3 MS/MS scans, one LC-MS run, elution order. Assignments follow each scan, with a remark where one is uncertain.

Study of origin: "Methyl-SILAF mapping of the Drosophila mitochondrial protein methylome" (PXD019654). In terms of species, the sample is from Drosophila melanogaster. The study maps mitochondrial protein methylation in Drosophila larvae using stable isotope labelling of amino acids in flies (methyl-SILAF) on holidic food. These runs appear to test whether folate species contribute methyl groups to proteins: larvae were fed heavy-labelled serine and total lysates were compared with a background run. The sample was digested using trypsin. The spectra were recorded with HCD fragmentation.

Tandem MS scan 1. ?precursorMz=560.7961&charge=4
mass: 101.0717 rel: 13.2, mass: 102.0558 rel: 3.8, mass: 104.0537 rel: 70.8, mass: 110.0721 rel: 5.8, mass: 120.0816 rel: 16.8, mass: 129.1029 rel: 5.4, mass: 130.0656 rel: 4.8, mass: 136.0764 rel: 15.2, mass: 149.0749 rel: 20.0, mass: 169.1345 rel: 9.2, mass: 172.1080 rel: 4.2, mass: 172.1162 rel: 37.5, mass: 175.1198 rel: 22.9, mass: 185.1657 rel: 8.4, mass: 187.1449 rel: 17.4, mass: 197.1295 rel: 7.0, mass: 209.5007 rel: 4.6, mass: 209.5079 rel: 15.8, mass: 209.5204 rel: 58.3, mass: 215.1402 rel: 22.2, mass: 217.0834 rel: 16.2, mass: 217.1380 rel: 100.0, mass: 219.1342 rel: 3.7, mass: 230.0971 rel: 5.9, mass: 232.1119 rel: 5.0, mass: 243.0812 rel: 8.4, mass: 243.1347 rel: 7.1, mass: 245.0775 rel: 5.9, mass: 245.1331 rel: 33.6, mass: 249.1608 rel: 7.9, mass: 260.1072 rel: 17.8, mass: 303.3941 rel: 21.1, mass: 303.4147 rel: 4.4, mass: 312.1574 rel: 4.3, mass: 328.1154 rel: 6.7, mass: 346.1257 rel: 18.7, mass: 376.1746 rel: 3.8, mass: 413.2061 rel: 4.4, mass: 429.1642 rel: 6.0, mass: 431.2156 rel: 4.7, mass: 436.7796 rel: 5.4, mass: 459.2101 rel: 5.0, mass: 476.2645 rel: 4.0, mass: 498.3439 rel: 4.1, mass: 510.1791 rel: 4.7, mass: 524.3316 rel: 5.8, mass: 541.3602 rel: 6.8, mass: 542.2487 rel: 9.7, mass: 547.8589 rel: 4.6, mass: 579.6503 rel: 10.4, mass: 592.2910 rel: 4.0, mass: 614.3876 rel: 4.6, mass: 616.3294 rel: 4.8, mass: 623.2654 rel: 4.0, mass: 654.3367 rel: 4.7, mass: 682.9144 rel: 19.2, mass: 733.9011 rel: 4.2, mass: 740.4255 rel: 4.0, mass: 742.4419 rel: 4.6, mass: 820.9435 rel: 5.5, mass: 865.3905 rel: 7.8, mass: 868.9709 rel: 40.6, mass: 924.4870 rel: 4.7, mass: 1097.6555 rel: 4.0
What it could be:
* MLMQPC(+57.02)DHIIEIAFPLRR (0.99)
Peak annotations:
mass: 101.0717 rel: 13.2 assignment: Imm-Q, mass: 102.0558 rel: 3.8 assignment: Imm-E, mass: 104.0537 rel: 70.8 assignment: Imm-M, mass: 110.0721 rel: 5.8 assignment: Imm-H, mass: 120.0816 rel: 16.8 assignment: Imm-F, mass: 129.1029 rel: 5.4 assignment: none, mass: 130.0656 rel: 4.8 assignment: none, mass: 136.0764 rel: 15.2 assignment: none, mass: 149.0749 rel: 20.0 assignment: none, mass: 169.1345 rel: 9.2 assignment: none, mass: 172.1080 rel: 4.2 assignment: none, mass: 172.1162 rel: 37.5 assignment: none, mass: 175.1198 rel: 22.9 assignment: y1, mass: 185.1657 rel: 8.4 assignment: none, mass: 187.1449 rel: 17.4 assignment: none, mass: 197.1295 rel: 7.0 assignment: none, mass: 209.5007 rel: 4.6 assignment: none, mass: 209.5079 rel: 15.8 assignment: none, mass: 209.5204 rel: 58.3 assignment: none, mass: 215.1402 rel: 22.2 assignment: IE-CO internal, mass: 217.0834 rel: 16.2 assignment: none, mass: 217.1380 rel: 100.0 assignment: a2, mass: 219.1342 rel: 3.7 assignment: none, mass: 230.0971 rel: 5.9 assignment: none, mass: 232.1119 rel: 5.0 assignment: MQ-CO internal, mass: 243.0812 rel: 8.4 assignment: none, mass: 243.1347 rel: 7.1 assignment: IE internal, mass: 245.0775 rel: 5.9 assignment: none, mass: 245.1331 rel: 33.6 assignment: b2, mass: 249.1608 rel: 7.9 assignment: none, mass: 260.1072 rel: 17.8 assignment: MQ internal, mass: 303.3941 rel: 21.1 assignment: none, mass: 303.4147 rel: 4.4 assignment: none, mass: 312.1574 rel: 4.3 assignment: none, mass: 328.1154 rel: 6.7 assignment: none, mass: 346.1257 rel: 18.7 assignment: none, mass: 376.1746 rel: 3.8 assignment: b3, mass: 413.2061 rel: 4.4 assignment: none, mass: 429.1642 rel: 6.0 assignment: none, mass: 431.2156 rel: 4.7 assignment: none, mass: 436.7796 rel: 5.4 assignment: y7^2, mass: 459.2101 rel: 5.0 assignment: none, mass: 476.2645 rel: 4.0 assignment: none, mass: 498.3439 rel: 4.1 assignment: none, mass: 510.1791 rel: 4.7 assignment: PC(+57.02)DH internal, mass: 524.3316 rel: 5.8 assignment: y4-NH3, mass: 541.3602 rel: 6.8 assignment: y4, mass: 542.2487 rel: 9.7 assignment: none, mass: 547.8589 rel: 4.6 assignment: none, mass: 579.6503 rel: 10.4 assignment: y14^3, mass: 592.2910 rel: 4.0 assignment: none, mass: 614.3876 rel: 4.6 assignment: y10^2, mass: 616.3294 rel: 4.8 assignment: none, mass: 623.2654 rel: 4.0 assignment: PC(+57.02)DHI internal, mass: 654.3367 rel: 4.7 assignment: none, mass: 682.9144 rel: 19.2 assignment: y11^2, mass: 733.9011 rel: 4.2 assignment: none, mass: 740.4255 rel: 4.0 assignment: y12^2, mass: 742.4419 rel: 4.6 assignment: y6-NH3, mass: 820.9435 rel: 5.5 assignment: none, mass: 865.3905 rel: 7.8 assignment: none, mass: 868.9709 rel: 40.6 assignment: y14^2, mass: 924.4870 rel: 4.7 assignment: y15-NH3^2, mass: 1097.6555 rel: 4.0 assignment: y9-NH3

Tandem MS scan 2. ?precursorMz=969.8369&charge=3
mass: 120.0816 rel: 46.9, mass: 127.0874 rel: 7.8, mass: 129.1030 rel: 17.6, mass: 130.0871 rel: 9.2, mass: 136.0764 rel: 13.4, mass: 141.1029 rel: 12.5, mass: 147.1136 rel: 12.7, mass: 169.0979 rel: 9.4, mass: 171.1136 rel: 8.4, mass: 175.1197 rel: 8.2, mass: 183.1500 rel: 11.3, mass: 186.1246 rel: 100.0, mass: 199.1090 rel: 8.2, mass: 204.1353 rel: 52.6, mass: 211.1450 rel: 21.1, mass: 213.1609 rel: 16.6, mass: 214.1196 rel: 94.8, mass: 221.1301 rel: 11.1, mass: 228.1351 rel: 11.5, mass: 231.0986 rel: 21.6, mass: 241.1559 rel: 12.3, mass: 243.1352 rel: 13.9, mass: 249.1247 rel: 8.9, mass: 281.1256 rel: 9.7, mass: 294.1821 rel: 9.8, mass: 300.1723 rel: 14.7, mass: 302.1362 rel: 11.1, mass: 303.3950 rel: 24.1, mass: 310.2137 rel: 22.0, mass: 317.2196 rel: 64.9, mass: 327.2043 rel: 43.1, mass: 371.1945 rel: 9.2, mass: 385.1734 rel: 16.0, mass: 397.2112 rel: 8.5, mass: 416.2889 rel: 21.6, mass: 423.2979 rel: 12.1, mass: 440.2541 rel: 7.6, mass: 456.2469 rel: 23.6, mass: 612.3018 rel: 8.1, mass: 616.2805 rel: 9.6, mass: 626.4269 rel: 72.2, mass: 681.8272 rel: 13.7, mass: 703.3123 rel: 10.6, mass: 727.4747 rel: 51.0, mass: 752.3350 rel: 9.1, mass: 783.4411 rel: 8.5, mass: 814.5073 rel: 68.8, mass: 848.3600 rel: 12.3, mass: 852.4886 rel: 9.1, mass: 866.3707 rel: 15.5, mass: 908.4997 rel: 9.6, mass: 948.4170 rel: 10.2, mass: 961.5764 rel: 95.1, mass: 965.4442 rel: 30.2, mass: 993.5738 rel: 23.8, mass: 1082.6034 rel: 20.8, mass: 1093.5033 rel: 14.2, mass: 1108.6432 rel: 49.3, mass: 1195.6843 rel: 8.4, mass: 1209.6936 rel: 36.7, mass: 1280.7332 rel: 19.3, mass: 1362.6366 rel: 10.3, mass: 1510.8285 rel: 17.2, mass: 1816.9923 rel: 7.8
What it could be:
* EEPILNNAQQQNDDTAPKSPKEVTIK (0.35)
* LGEPSEYAHLVQAIYENPLLN(-17.03)GEVIR (0.20)
Another sequence also explains some of the peaks.
Peak annotations (top candidate):
mass: 120.0816 rel: 46.9 assignment: none, mass: 127.0874 rel: 7.8 assignment: none, mass: 129.1030 rel: 17.6 assignment: y1-H2O, mass: 130.0871 rel: 9.2 assignment: y1-NH3, mass: 136.0764 rel: 13.4 assignment: none, mass: 141.1029 rel: 12.5 assignment: none, mass: 147.1136 rel: 12.7 assignment: y1, mass: 169.0979 rel: 9.4 assignment: none, mass: 171.1136 rel: 8.4 assignment: none, mass: 175.1197 rel: 8.2 assignment: none, mass: 183.1500 rel: 11.3 assignment: none, mass: 186.1246 rel: 100.0 assignment: none, mass: 199.1090 rel: 8.2 assignment: none, mass: 204.1353 rel: 52.6 assignment: none, mass: 211.1450 rel: 21.1 assignment: none, mass: 213.1609 rel: 16.6 assignment: none, mass: 214.1196 rel: 94.8 assignment: none, mass: 221.1301 rel: 11.1 assignment: none, mass: 228.1351 rel: 11.5 assignment: none, mass: 231.0986 rel: 21.6 assignment: a2, mass: 241.1559 rel: 12.3 assignment: none, mass: 243.1352 rel: 13.9 assignment: none, mass: 249.1247 rel: 8.9 assignment: none, mass: 281.1256 rel: 9.7 assignment: none, mass: 294.1821 rel: 9.8 assignment: none, mass: 300.1723 rel: 14.7 assignment: none, mass: 302.1362 rel: 11.1 assignment: none, mass: 303.3950 rel: 24.1 assignment: none, mass: 310.2137 rel: 22.0 assignment: none, mass: 317.2196 rel: 64.9 assignment: none, mass: 327.2043 rel: 43.1 assignment: none, mass: 371.1945 rel: 9.2 assignment: none, mass: 385.1734 rel: 16.0 assignment: none, mass: 397.2112 rel: 8.5 assignment: none, mass: 416.2889 rel: 21.6 assignment: none, mass: 423.2979 rel: 12.1 assignment: none, mass: 440.2541 rel: 7.6 assignment: none, mass: 456.2469 rel: 23.6 assignment: none, mass: 612.3018 rel: 8.1 assignment: none, mass: 616.2805 rel: 9.6 assignment: none, mass: 626.4269 rel: 72.2 assignment: none, mass: 681.8272 rel: 13.7 assignment: none, mass: 703.3123 rel: 10.6 assignment: none, mass: 727.4747 rel: 51.0 assignment: none, mass: 752.3350 rel: 9.1 assignment: none, mass: 783.4411 rel: 8.5 assignment: none, mass: 814.5073 rel: 68.8 assignment: y7, mass: 848.3600 rel: 12.3 assignment: none, mass: 852.4886 rel: 9.1 assignment: none, mass: 866.3707 rel: 15.5 assignment: none, mass: 908.4997 rel: 9.6 assignment: none, mass: 948.4170 rel: 10.2 assignment: none, mass: 961.5764 rel: 95.1 assignment: none, mass: 965.4442 rel: 30.2 assignment: none, mass: 993.5738 rel: 23.8 assignment: none, mass: 1082.6034 rel: 20.8 assignment: none, mass: 1093.5033 rel: 14.2 assignment: none, mass: 1108.6432 rel: 49.3 assignment: none, mass: 1195.6843 rel: 8.4 assignment: none, mass: 1209.6936 rel: 36.7 assignment: none, mass: 1280.7332 rel: 19.3 assignment: y12-H2O, mass: 1362.6366 rel: 10.3 assignment: b12-NH3, mass: 1510.8285 rel: 17.2 assignment: y14-H2O, mass: 1816.9923 rel: 7.8 assignment: none

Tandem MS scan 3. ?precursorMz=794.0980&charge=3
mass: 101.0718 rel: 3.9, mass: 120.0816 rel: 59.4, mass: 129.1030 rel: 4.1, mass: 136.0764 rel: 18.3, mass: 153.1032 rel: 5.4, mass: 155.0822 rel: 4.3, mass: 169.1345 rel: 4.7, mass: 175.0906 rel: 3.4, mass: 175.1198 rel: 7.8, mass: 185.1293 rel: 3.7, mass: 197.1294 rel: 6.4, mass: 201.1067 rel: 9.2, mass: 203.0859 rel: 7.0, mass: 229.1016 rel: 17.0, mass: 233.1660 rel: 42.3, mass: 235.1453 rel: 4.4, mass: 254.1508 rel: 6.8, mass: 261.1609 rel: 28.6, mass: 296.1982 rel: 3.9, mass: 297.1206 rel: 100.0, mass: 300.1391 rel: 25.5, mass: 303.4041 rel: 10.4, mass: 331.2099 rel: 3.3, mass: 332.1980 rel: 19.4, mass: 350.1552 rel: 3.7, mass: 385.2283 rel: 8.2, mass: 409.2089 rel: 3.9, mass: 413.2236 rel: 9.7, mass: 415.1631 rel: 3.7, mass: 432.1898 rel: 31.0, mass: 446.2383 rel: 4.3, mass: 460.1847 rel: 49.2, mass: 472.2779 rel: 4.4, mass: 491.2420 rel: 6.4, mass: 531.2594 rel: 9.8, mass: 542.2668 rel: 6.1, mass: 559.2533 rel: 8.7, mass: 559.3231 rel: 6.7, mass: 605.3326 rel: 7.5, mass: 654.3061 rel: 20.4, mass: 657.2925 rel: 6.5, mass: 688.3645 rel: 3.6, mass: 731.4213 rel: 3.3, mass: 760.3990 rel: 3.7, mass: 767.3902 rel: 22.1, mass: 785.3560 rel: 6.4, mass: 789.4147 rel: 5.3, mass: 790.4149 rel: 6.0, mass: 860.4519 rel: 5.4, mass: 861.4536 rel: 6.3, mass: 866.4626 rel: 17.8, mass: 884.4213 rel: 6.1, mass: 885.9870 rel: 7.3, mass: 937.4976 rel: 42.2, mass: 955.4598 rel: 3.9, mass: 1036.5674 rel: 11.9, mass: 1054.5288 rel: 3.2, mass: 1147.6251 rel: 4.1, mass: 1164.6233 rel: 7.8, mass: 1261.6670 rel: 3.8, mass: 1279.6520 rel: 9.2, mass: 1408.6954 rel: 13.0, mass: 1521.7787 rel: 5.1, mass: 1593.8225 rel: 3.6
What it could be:
* FLAMFPGVLAAHLDKYPVVGFS with an M+1 precursor (0.50)
Peak annotations:
mass: 101.0718 rel: 3.9 assignment: none, mass: 120.0816 rel: 59.4 assignment: Imm-F, mass: 129.1030 rel: 4.1 assignment: none, mass: 136.0764 rel: 18.3 assignment: Imm-Y, mass: 153.1032 rel: 5.4 assignment: none, mass: 155.0822 rel: 4.3 assignment: none, mass: 169.1345 rel: 4.7 assignment: none, mass: 175.0906 rel: 3.4 assignment: none, mass: 175.1198 rel: 7.8 assignment: none, mass: 185.1293 rel: 3.7 assignment: none, mass: 197.1294 rel: 6.4 assignment: none, mass: 201.1067 rel: 9.2 assignment: none, mass: 203.0859 rel: 7.0 assignment: none, mass: 229.1016 rel: 17.0 assignment: none, mass: 233.1660 rel: 42.3 assignment: a2, mass: 235.1453 rel: 4.4 assignment: none, mass: 254.1508 rel: 6.8 assignment: PGV internal, mass: 261.1609 rel: 28.6 assignment: b2, mass: 296.1982 rel: 3.9 assignment: PVV internal, mass: 297.1206 rel: 100.0 assignment: none, mass: 300.1391 rel: 25.5 assignment: none, mass: 303.4041 rel: 10.4 assignment: none, mass: 331.2099 rel: 3.3 assignment: none, mass: 332.1980 rel: 19.4 assignment: b3, mass: 350.1552 rel: 3.7 assignment: AMF internal, mass: 385.2283 rel: 8.2 assignment: none, mass: 409.2089 rel: 3.9 assignment: y4, mass: 413.2236 rel: 9.7 assignment: none, mass: 415.1631 rel: 3.7 assignment: none, mass: 432.1898 rel: 31.0 assignment: none, mass: 446.2383 rel: 4.3 assignment: none, mass: 460.1847 rel: 49.2 assignment: none, mass: 472.2779 rel: 4.4 assignment: none, mass: 491.2420 rel: 6.4 assignment: none, mass: 531.2594 rel: 9.8 assignment: none, mass: 542.2668 rel: 6.1 assignment: none, mass: 559.2533 rel: 8.7 assignment: none, mass: 559.3231 rel: 6.7 assignment: none, mass: 605.3326 rel: 7.5 assignment: y6, mass: 654.3061 rel: 20.4 assignment: none, mass: 657.2925 rel: 6.5 assignment: none, mass: 688.3645 rel: 3.6 assignment: none, mass: 731.4213 rel: 3.3 assignment: none, mass: 760.3990 rel: 3.7 assignment: none, mass: 767.3902 rel: 22.1 assignment: none, mass: 785.3560 rel: 6.4 assignment: none, mass: 789.4147 rel: 5.3 assignment: none, mass: 790.4149 rel: 6.0 assignment: none, mass: 860.4519 rel: 5.4 assignment: none, mass: 861.4536 rel: 6.3 assignment: none, mass: 866.4626 rel: 17.8 assignment: none, mass: 884.4213 rel: 6.1 assignment: none, mass: 885.9870 rel: 7.3 assignment: none, mass: 937.4976 rel: 42.2 assignment: none, mass: 955.4598 rel: 3.9 assignment: none, mass: 1036.5674 rel: 11.9 assignment: none, mass: 1054.5288 rel: 3.2 assignment: none, mass: 1147.6251 rel: 4.1 assignment: none, mass: 1164.6233 rel: 7.8 assignment: none, mass: 1261.6670 rel: 3.8 assignment: y11, mass: 1279.6520 rel: 9.2 assignment: none, mass: 1408.6954 rel: 13.0 assignment: none, mass: 1521.7787 rel: 5.1 assignment: none, mass: 1593.8225 rel: 3.6 assignment: none